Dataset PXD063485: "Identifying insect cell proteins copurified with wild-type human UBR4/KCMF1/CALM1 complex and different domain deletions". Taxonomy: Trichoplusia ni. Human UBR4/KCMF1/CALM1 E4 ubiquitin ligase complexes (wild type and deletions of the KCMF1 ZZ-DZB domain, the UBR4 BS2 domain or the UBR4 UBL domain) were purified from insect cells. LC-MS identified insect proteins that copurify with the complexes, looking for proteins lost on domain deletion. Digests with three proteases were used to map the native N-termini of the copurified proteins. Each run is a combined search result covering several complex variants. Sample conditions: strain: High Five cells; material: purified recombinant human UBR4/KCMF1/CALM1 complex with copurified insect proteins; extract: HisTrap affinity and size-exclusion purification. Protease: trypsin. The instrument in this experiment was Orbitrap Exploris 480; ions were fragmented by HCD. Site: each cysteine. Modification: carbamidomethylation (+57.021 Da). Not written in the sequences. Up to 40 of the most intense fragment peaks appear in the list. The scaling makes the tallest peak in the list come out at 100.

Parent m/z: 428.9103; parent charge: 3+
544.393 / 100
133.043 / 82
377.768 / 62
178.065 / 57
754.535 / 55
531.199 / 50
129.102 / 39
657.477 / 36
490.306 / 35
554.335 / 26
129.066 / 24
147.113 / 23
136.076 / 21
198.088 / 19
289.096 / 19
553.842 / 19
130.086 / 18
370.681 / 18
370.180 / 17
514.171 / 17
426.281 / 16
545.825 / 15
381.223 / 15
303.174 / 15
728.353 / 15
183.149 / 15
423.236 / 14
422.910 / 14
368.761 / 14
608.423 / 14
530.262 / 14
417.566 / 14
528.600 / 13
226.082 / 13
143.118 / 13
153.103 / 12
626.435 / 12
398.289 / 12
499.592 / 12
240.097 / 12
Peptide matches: {"CQQNPLLRKK": "very high, 98%"}
Modifications: only the fixed ones
Elemental formula: C54H97N19O15S
Calculated mass: 1283.7132 Da
Error: -3.2 ppm
From protein: Rho guanine nucleotide exchange factor 28 (LOC113495890, A0A7E5VQY6)
Position in protein: 622-631
Neutral mass: 1283.709 Da
Residues the ladder does not order: C1-Q2, Q3-N4, L7-K9
Annotation: y1 (147.113) | y4 (544.393) | y5 (657.477) | y6 (754.535) | y6++ (377.768) | b2 (289.096) | b4 (531.199) | y1-H2O (129.102) | y1-NH3 (130.086) | y7-NH3++ (426.281) | y8-NH3++ (490.306) | y9-NH3++ (554.335) | b4-NH3 (514.171) | a1 (133.043) | precursor-H2O+++ (422.910) | precursor-NH3+++ (423.236) | int. LRK (398.289) | int. PLLRK (608.423)